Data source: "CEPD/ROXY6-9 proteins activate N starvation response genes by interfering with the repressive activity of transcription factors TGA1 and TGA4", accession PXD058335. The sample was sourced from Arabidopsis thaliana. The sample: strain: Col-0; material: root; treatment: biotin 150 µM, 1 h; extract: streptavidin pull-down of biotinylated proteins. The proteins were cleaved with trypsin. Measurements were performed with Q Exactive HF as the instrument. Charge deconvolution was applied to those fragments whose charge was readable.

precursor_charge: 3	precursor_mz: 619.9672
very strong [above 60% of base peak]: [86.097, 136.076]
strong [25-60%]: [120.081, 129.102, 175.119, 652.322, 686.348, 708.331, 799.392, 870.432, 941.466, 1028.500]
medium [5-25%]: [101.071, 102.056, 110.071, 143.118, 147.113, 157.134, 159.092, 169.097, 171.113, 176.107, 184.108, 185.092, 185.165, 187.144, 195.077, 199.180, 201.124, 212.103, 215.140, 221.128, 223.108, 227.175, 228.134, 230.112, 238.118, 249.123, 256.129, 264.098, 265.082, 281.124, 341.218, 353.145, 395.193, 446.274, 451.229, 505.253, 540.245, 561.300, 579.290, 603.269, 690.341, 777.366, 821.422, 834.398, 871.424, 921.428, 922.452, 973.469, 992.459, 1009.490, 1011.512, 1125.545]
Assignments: 136.076 (imm Y); 86.097 (imm L/I); 708.331 (y5); 120.081 (imm F); 686.348 (b7); 175.119 (y1); 579.290 (y4); 922.452 (y7); 821.422 (y6); 451.229 (y3); 1009.490 (y8); 505.253 (y8 2+); 101.071 (imm Q); 102.056 (imm E); 215.140 (int. TL); 187.144 (int. TL-CO); 992.459 (y8-NH3)
Match: NKLDSGAYSTLEQFER (confidence 0.90)
PTMs: none; Chemical formula: C80H124N22O29; Monoisotopic mass: 1856.8905 Da; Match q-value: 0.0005; Precursor neutral mass: 1856.880 Da; Residues the ladder does not order: N1-A7, F14-E15